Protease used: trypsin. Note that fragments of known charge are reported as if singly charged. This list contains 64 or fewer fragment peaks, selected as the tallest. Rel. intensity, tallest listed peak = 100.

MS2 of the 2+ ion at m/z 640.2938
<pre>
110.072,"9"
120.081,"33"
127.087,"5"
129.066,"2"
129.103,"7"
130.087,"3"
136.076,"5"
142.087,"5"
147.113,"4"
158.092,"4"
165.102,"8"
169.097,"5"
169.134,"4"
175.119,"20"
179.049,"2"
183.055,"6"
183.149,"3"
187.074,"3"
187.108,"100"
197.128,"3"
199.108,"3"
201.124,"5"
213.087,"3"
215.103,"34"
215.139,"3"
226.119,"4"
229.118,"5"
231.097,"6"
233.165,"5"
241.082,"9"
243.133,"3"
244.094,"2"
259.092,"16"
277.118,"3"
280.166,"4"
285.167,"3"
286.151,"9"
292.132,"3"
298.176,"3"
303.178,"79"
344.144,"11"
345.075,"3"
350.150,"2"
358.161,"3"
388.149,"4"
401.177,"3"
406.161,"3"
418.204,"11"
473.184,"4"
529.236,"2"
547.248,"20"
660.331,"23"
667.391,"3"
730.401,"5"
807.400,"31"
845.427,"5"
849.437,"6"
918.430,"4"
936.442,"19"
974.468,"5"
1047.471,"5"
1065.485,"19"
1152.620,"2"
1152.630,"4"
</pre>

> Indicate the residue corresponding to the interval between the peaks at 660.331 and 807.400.
Gap: 147.069 | Match: phenylalanine (F) | Residue mass: 147.068

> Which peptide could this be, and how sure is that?
DVEEFLEDQR
Match probability: 99%

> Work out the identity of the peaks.
immonium F at 120.081; y1-NH3 at 158.092; y1 at 175.119; a2 at 187.108; internal-VE-CO at 201.124; b2 at 215.103; internal-LE-CO at 215.139; internal-VE at 229.118; internal-EE-CO at 231.097; internal-EE-H2O at 241.082; internal-LE at 243.133; internal-DQ at 244.094; internal-EE at 259.092; internal-EF at 277.118; y2-H2O at 285.167; y2-NH3 at 286.151; y2 at 303.178; b3 at 344.144; internal-VEE at 358.161; internal-EEF-H2O at 388.149; y3-NH3 at 401.177; internal-EEF at 406.161; y3 at 418.204; b4 at 473.184; y4-H2O at 529.236; y4 at 547.248; y5 at 660.331; y6 at 807.400; y7-H2O at 918.430; y7 at 936.442; y8-H2O at 1047.471; y8 at 1065.485

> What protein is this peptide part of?
Ribosome biogenesis protein NOP53 (LOC118278175, A0A9R0DHB7, Spodoptera frugiperda), residues 26 to 35; the same sequence is also encoded elsewhere (other genes: 3).

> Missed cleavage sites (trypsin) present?
Zero missed sites.

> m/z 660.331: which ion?
m/z 660.331 is due to y5, that is, the last 5 residues (LEDQR), charge 1+.

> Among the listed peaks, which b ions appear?
b2, b3 and b4.